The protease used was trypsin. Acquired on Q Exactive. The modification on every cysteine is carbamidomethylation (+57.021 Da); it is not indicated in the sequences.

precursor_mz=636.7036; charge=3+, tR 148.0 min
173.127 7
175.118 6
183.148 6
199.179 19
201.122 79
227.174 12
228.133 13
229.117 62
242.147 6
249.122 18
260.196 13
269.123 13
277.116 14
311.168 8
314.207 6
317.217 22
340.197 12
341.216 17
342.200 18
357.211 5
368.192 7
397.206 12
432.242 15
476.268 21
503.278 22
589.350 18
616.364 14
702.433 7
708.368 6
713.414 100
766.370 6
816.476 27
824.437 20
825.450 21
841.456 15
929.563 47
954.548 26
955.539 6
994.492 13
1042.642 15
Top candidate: GPNVVGIFGLLQPLADGLK (weak, 50%); or GPNVVGLFGLLQPLADGLK (weak, 50%)
The sequence fits with Ile and with Leu.
Marked peaks, assuming the first:
y2 260.196
b3 269.123
internal PNV 311.168
y3 317.217
a4 340.197
y7++ 357.211
b4 368.192
internal PLAD 397.206
y4 432.242
y5 503.278
y6 616.364
y7 713.414
b9-NH3 824.437
b9 841.456
b10 954.548